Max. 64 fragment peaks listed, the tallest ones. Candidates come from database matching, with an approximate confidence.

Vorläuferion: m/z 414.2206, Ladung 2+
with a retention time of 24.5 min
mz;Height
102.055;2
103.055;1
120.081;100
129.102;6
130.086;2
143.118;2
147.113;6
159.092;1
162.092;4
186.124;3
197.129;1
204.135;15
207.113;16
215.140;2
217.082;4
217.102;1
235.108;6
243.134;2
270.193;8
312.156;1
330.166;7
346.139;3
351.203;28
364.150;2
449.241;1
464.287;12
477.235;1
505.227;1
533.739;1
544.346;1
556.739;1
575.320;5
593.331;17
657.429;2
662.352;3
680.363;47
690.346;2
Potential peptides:
* FSELFGK - 0.85
* FSEIFGK - 0.15
Mods: none; Monoisotopic mass: 826.4225 Da; Share of listed intensity explained: 91%; Backbone bonds with an ion: 6 of 6; Neutral mass: 826.427 Da; Order taken from the database: none
Labelled peaks (top candidate): 102.055 = immonium E | 120.081 = immonium F | 129.102 = y1-H2O+ | 130.086 = y1-NH3+ | 147.113 = y1+ | 186.124 = y2-H2O+ | 204.135 = y2+ | 207.113 = a2+ | 215.140 = int. EL-CO | 217.082 = int. SE | 235.108 = b2+ | 243.134 = int. EL | 312.156 = int. SEL-H2O | 330.166 = int. SEL | 346.139 = b3-H2O+ | 351.203 = y3+ | 364.150 = b3+ | 449.241 = a4+ | 464.287 = y4+ | 477.235 = b4+ | 575.320 = y5-H2O+ | 593.331 = y5+ | 662.352 = y6-H2O+ | 680.363 = y6+

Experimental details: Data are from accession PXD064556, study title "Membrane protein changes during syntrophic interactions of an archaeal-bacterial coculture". The study covers Nitratidesulfovibrio vulgaris str. Hildenborough and Methanococcus maripaludis S2. Experimental condition: treatment: monoculture; material: whole cells; medium: CCMA medium, anaerobic, 37 °C; time: stationary phase. Digested with trypsin. Note that the data were acquired on Orbitrap Exploris 480 with HCD fragmentation.